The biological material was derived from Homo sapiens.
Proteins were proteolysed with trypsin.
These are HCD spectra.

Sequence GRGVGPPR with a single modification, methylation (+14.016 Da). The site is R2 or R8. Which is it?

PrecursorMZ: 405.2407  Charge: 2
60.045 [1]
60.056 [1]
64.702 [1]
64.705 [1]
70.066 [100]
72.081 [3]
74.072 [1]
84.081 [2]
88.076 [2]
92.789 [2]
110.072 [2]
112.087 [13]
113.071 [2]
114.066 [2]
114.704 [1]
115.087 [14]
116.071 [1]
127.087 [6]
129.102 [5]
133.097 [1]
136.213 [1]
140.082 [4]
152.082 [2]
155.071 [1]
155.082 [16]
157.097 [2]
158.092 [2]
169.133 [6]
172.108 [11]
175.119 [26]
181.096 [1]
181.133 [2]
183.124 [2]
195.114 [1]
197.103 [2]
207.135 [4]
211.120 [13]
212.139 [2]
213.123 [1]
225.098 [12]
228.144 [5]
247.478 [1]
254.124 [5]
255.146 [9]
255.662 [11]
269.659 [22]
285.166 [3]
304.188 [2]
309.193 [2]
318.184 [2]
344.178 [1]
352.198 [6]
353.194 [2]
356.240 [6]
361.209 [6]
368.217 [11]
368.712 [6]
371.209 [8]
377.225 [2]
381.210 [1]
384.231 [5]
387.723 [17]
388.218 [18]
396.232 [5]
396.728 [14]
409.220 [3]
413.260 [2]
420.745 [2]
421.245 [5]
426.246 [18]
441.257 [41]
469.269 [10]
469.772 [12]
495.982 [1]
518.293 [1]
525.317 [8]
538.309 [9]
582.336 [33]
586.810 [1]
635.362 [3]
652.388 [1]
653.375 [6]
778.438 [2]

site: R2 | peptide: GR[+14.0157]GVGPPR. When tested against y1 at 175.119, b5 at 441.257 and y6 at 582.336, the placement at R2 holds and the placement at R8 does not.

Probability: 0.99
Peak labels:
m/z 70.07: imm P
m/z 441.26: b5
m/z 582.34: y6
m/z 175.12: y1
m/z 269.66: b6 2+
m/z 426.25: y4
m/z 155.08: internal-GP
m/z 396.73: precursor-NH3 2+
m/z 112.09: imm R-NH3
m/z 211.12: b2-NH3
m/z 368.22: y7-NH3 2+
m/z 255.15: y2-NH3
m/z 538.31: b6
m/z 525.32: y5
m/z 352.20: y3-NH3
m/z 127.09: internal-GP-CO
m/z 356.24: a4
m/z 129.10: internal-GV-CO
m/z 396.23: precursor-H2O 2+
m/z 228.14: b2
m/z 384.23: b4
m/z 72.08: imm V
m/z 285.17: b3
m/z 409.22: y4-NH3
m/z 635.36: b7
m/z 318.18: b7 2+
m/z 158.09: y1-NH3
m/z 413.26: a5
m/z 157.10: internal-GV
m/z 195.11: internal-PP